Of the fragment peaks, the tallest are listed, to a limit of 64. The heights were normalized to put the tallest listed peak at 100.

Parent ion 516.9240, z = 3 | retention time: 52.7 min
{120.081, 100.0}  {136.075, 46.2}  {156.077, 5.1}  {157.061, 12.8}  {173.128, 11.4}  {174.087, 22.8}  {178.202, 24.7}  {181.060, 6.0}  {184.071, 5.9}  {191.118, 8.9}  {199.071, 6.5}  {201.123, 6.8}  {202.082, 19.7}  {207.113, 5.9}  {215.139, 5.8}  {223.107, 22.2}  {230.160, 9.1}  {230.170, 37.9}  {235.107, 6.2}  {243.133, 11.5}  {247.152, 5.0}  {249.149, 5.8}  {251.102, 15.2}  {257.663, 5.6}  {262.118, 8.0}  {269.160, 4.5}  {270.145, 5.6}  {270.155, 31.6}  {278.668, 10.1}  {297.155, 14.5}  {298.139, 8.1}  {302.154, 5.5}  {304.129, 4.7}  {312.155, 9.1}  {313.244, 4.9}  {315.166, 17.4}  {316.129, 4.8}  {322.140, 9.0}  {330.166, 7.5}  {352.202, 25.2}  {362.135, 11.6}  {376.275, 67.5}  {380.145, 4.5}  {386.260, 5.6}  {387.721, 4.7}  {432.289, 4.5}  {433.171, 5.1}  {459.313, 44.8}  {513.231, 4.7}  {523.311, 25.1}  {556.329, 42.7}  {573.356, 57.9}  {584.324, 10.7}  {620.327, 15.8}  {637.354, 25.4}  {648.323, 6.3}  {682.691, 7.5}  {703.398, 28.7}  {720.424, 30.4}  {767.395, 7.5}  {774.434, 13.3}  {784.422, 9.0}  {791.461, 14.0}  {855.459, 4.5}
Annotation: {"imm F": 120.08, "imm Y": 136.08, "a2": 174.09, "b2-18": 184.07, "b2": 202.08, "tag ion": 230.17, "b3-18": 297.16, "b3-17": 298.14, "SYA-18 internal": 304.13, "SLE-18 internal": 312.16, "b3": 315.17, "SYA internal": 322.14, "SLE internal": 330.17, "ESY-18 internal": 362.14, "y1": 376.28, "ESY internal": 380.15, "y2-64": 459.31, "b5-18": 513.23, "y2": 523.31, "y3-64": 573.36, "y3-17": 620.33, "y3": 637.35, "y4-64": 720.42, "y4-17": 767.40, "y4": 784.42, "y5-64": 791.46, "y5": 855.46}
Likeliest peptide: NSLESYAFNM(+15.99)K(+229.16) - near certain, 99%
PTMs: oxidation on M10 and a TMT 6/10/11-plex tag on K11; Monoisotopic mass: 1547.7493 Da; Precursor error: +0.6 ppm; Explained intensity: 61%; Cleavages seen: 7 of 10; From protein: Heat shock cognate 71 kDa protein (Hspa8, P63017); Protein positions: 540-550; Species: Mus musculus

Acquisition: Origin (species): Mus musculus. Sample conditions: run type: fraction series; material: liver; genotype: Hlcs floxed; time: 24 h fasted; tmt mix: eGFP-injected control and iCre-injected Hlcs liver knockout; fraction: 17. enzyme=trypsin. The instrument in this experiment was Orbitrap Fusion Lumos; ions were fragmented by HCD.